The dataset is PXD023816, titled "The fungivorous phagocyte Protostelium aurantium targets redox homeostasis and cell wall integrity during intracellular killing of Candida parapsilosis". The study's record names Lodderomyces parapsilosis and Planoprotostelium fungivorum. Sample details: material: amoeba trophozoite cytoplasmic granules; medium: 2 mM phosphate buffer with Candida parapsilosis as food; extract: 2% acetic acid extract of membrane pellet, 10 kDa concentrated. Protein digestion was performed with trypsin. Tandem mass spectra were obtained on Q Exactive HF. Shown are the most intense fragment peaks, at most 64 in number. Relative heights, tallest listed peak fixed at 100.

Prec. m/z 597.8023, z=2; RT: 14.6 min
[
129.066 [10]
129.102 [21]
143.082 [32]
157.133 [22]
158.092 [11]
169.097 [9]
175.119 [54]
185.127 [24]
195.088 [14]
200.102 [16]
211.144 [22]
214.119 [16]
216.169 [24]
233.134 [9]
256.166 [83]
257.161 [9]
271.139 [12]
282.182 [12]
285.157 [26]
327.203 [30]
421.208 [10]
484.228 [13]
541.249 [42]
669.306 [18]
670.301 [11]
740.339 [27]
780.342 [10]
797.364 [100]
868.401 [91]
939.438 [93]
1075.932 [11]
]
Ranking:
  AAIAAGAQGHGDR (firm)
PTMs: none; Mass error: -0.1 ppm; Backbone bonds with an ion: 9 of 12; Measured neutral mass: 1193.590 Da; Residues the ladder does not order: H10-D12
Interpreted peaks:
797.364  y8+
939.438  y10+
868.401  y9+
256.166  b3+
175.119  y1+
541.249  y5+
143.082  b2+
327.203  b4+
740.339  y7+
185.127  internal AI
157.133  internal AI-CO
669.306  y6+
200.102  internal AQ
195.088  internal GH
484.228  y4+
271.139  internal AAGA
158.092  y1-NH3+
129.066  internal AG
780.342  y8-NH3+